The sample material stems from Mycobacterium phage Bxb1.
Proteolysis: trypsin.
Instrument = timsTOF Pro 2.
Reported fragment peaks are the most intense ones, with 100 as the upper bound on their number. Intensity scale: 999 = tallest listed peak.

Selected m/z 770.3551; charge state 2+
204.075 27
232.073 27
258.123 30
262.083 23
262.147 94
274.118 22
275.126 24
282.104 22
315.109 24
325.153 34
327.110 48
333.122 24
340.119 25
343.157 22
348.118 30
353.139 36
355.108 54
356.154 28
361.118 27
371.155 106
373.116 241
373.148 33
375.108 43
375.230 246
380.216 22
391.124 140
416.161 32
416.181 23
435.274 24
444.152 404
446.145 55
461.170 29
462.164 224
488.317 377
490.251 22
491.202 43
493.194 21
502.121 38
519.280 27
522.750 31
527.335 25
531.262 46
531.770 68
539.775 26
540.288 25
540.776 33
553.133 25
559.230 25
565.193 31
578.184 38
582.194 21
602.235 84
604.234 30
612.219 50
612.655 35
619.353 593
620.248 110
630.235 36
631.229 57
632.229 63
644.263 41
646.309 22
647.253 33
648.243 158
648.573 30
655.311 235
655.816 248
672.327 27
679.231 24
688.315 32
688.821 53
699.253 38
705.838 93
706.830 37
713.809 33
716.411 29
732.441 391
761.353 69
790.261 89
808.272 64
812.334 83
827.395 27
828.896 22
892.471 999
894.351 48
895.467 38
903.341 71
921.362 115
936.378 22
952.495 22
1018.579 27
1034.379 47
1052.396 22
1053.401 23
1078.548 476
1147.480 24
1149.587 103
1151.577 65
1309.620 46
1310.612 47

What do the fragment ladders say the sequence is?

With m/z 770.3551 and charge 2+, the precursor has a neutral mass of 1538.696 Da.

The y series goes from the C-terminus, and its starting value is water plus a proton (19.018):
y2 262.147: +243.129 = a gap that could be D + K, or R + S
y3 375.230: +113.083 = L/I
y4 488.317: +113.087 = L/I
y5 619.353: +131.036 = M
y6 732.441: +113.088 = L/I
y7 892.471: +160.030 = C(+57.02)
y8 1078.548: +186.077 = W
y9 1149.587: +71.039 = A
y10 1309.620: +160.033 = C(+57.02)
Between the last y ion and the whole peptide (MH+): 230.08 = a gap that could be E + T

Reading from the N-terminal end, the b series starts at a proton (1.007):
b(n) 391.124: +390.117 = an open gap
b(n) 462.164: +71.040 = A
b(n) 648.243: +186.079 = W
b(n) 808.272: +160.029 = C(+57.02)
b(n) 921.362: +113.090 = L/I
b(n) 1052.396: +131.034 = M

Sequence with mass gaps: [230.08 Da]C[+57.0215]AWC[+57.0215]LMLL[243.129 Da]. L = Leu or Ile.

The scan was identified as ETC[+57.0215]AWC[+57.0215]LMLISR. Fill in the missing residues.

230.08: ET, 230.090 by calculation
243.129: SR, 243.133 by calculation
Peptide mass: 1538.704 Da (calculated).

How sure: near certain, 99%
Ions assigned:
ion	m/z
y7	892.471
y5	619.353
y8	1078.548
b4-18	444.152
y6	732.441
y4	488.317
y10^2+i	655.816
y3	375.230
b3-18	373.116
y10^2	655.311
b4	462.164
b5	648.243
b3	391.124
b7	921.362
a5	620.248
y9	1149.587
y2	262.147
y11^2	705.838
b6-18	790.261
b7-18	903.341
precursor-18^2	761.353
b6	808.272
b8-18	1034.379
y10+i	1310.612
y10	1309.620
y8-17^2	531.262
internal-C[+57.0215]AWC[+57.0215]	578.184
b5-18	630.235
internal-AW	258.123
internal-C[+57.0215]A	232.073
y8^2	539.775
internal-TC[+57.0215]A	333.122
b9-18	1147.480
internal-TC[+57.0215]A-18	315.109
internal-TC[+57.0215]	262.083
b8+i	1053.401
b8	1052.396
y10-18^2	646.309